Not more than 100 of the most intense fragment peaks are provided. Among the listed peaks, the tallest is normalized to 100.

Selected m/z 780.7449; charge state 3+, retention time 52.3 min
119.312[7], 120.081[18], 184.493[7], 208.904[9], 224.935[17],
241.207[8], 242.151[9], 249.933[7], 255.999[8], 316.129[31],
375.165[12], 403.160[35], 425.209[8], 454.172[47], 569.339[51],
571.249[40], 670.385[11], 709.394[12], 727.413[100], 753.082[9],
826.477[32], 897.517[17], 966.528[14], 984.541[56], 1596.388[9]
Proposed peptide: [-17.0265]-QGFSSVADILQNISAVGTPPISR
Reliability: 90%
Formula: C103H166N28O34; Precursor error: +0.3 ppm; Share of listed intensity explained: 76%; Bond coverage: 8 of 22; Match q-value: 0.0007
What each peak is:
120.081,imm. F
242.151,int(LQ)
316.129,b3
375.165,a4
403.160,b4
569.339,y5
571.249,b6-H2O
670.385,y6
709.394,y7-H2O
727.413,y7
826.477,y8
897.517,y9
966.528,y10-H2O
984.541,y10

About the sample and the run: Digest: trypsin. MS instrument: Q Exactive | fragmentation: HCD.